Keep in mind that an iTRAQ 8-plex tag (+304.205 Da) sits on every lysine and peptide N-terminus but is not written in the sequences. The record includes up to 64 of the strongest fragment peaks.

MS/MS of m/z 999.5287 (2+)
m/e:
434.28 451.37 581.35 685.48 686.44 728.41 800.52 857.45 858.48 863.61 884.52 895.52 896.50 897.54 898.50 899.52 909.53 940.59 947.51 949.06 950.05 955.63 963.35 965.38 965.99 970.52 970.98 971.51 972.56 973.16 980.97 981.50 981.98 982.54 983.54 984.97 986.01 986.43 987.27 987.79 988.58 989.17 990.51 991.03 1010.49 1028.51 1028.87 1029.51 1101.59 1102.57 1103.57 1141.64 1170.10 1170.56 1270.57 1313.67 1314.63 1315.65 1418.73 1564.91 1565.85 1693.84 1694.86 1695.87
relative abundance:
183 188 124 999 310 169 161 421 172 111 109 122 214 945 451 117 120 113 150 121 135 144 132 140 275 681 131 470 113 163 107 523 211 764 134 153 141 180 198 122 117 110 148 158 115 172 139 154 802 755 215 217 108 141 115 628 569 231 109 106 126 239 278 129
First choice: EFFEIMPN[+0.9840]YAK (confidence 0.99)
Modifications: deamidation on N8; Formula: C80[13C]14H140N18[15N]2O25S; Calculated monoisotopic mass: 1997.0430 Da; Mass error: -0.1 ppm; Bond coverage: 9 of 10; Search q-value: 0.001; Protein: Propionyl-CoA carboxylase beta chain, mitochondrial (PCCB, P05166); Position in protein: 328-338; Protein's organism: Homo sapiens; Observed mass: 1997.043 Da; Order not fixed by the main ion series: Y9-A10
Peak annotations:
434.28	b1
451.37	y1
581.35	b2
685.48	y3
686.44	y3 13C
728.41	b3
800.52	y4
857.45	b4
858.48	b4 13C
897.54	y5
898.50	y5 13C
970.52	b5
990.51	p-H2O^2+
1028.51	y6
1101.59	b6
1141.64	y7
1270.57	y8
1313.67	b8
1314.63	b8 13C
1564.91	y10
1565.85	y10 13C

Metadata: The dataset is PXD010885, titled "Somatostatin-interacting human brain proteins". The specimen is from Homo sapiens. Protein digestion was performed with trypsin. The spectra come from Orbitrap Fusion ETD, and fragmentation was by CID. The fragment scans are low resolution (about ±0.5 m/z).